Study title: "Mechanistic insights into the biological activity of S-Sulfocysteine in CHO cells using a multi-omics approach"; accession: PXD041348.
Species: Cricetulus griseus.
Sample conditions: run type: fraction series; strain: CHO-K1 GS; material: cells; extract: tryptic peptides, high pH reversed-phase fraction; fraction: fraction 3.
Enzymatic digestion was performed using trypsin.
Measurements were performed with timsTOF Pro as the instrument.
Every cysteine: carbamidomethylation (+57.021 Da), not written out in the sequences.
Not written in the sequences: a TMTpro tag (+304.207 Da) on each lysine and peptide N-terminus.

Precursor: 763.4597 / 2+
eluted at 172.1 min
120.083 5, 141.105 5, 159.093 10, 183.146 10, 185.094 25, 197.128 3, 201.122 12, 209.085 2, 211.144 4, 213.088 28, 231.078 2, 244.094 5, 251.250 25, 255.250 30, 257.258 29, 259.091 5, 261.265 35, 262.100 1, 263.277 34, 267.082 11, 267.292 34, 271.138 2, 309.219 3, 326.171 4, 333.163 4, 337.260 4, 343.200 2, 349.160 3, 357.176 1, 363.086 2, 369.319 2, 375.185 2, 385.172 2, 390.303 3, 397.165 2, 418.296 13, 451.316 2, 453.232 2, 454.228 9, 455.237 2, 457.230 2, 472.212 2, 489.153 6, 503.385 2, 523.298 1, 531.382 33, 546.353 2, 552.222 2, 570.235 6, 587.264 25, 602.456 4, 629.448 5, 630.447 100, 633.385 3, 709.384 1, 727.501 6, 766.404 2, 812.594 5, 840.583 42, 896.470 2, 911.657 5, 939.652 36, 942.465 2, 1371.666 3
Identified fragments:
b3: 630.45
b5: 840.58
b6: 939.65
b2: 531.38
internal PD: 213.09
y5: 587.26
b1: 418.30
internal PDLQ: 454.23
b4: 727.50
y5-NH3: 570.24
a5: 812.59
y2-H2O: 244.09
a6: 911.66
internal PDL: 326.17
internal PL: 211.14
a3: 602.46
a1: 390.30
internal VP: 197.13
a2: 503.39
y3: 375.19
y8: 896.47
y2: 262.10
y3-H2O: 357.18
ID: LLVPLVPDLQD 0.99
Mods: only the fixed ones; Chemical formula: C65[13C]7H121N13[15N]2O20; Precursor mass error: -2.6 ppm; Matched intensity: 50%; Backbone bonds with an ion: 8 of 10; Observed mass: 1524.905 Da; Peptide ends: one end was not made by the enzyme; Stretches of unproven order: P7-D8, Q10-D11